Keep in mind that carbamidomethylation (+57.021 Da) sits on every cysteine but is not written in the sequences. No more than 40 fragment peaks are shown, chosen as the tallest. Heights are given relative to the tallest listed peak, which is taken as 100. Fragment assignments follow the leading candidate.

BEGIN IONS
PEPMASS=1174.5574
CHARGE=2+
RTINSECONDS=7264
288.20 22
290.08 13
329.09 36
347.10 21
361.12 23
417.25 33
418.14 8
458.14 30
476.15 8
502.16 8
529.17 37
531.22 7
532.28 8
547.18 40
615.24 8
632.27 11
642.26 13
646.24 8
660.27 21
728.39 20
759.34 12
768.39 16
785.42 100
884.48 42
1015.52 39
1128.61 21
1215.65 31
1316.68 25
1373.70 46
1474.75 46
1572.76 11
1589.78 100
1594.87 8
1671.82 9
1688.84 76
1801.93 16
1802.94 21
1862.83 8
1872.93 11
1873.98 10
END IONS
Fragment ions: 288.20 (y2), 290.08 (CE internal), 329.09 (b3-H2O), 347.10 (b3), 361.12 (CEA internal), 417.25 (y3), 418.14 (GCEA internal), 458.14 (b4-H2O), 476.15 (b4), 529.17 (b5-H2O), 532.28 (y4), 547.18 (b5), 632.27 (a6), 642.26 (b6-H2O), 660.27 (b6), 728.39 (y6), 759.34 (b7), 768.39 (y7-NH3), 785.42 (y7), 884.48 (y8), 1015.52 (y9), 1128.61 (y10), 1215.65 (y11), 1316.68 (y12), 1373.70 (y13), 1474.75 (y14), 1572.76 (y15-NH3), 1589.78 (y15), 1671.82 (y16-NH3), 1688.84 (y16), 1801.93 (y17), 1802.94 (y17 M+1)
Best candidate: EGCEAIVDTGTSLMVGPVDEVR(me)
Match confidence: 0.75
Close rivals: EGCEAIVDTGTSLMVGPVDE(me)VR 0.10
These differ only in where the modification sits.
Species: Homo sapiens; Precursor neutral mass: 2347.100 Da

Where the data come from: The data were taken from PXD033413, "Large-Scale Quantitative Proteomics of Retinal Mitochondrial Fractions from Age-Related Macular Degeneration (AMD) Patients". Biological source: Homo sapiens. Sample conditions: material: retinal pigment epithelium, organelle-enriched fraction; clinical group: early AMD (Minnesota Grading System stage 2). Proteins were subjected to digestion with trypsin. Tandem mass spectra were obtained on Orbitrap Fusion Lumos.